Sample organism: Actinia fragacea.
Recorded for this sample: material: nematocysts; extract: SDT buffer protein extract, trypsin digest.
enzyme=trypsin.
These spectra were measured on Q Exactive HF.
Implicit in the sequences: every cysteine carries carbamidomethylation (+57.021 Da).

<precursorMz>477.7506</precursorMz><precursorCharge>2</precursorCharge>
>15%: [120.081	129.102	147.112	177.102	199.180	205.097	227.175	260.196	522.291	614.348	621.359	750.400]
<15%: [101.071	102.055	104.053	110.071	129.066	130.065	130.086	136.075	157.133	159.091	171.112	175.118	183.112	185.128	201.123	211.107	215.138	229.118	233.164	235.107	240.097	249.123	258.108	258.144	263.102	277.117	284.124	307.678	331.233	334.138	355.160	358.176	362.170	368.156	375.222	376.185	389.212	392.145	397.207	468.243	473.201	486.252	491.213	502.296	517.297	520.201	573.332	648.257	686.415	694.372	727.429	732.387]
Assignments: a2 177.102 | imm. F 120.081 | b2 205.097 | y2 260.196 | y6 750.400 | y1-H2O 129.102 | y1 147.112 | y5 621.359 | y4 522.291 | internal-VFD 362.170 | y3 375.222 | internal-EV-CO 201.123 | imm. E 102.055 | y6-H2O 732.387 | y1-NH3 130.086 | internal-EVFD 491.213 | internal-EV 229.118 | b3 334.138 | internal-FE 277.117 | internal-FEV 376.185 | internal-EV-H2O 211.107 | internal-FEV-H2O 358.176 | internal-FE-CO 249.123
Interpretation: GFEVFDLK (prob. 0.99)
PTMs: none
Matched intensity: 64%
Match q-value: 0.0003
Source protein: Uncharacterized protein LOC116291958 (LOC116291958, A0A6P8HF54)
Protein positions: 76-83
Order not shown by the fragments: G1-F2
Probable second peptide in the scan: DFEQQVLALNQK, 3+, precursor 478.25. Ions: b2 263.102 | y3 389.212 | b3 392.145 | y4 502.296 | b4 520.201 | y5 573.332 | b5 648.257 | y6 686.415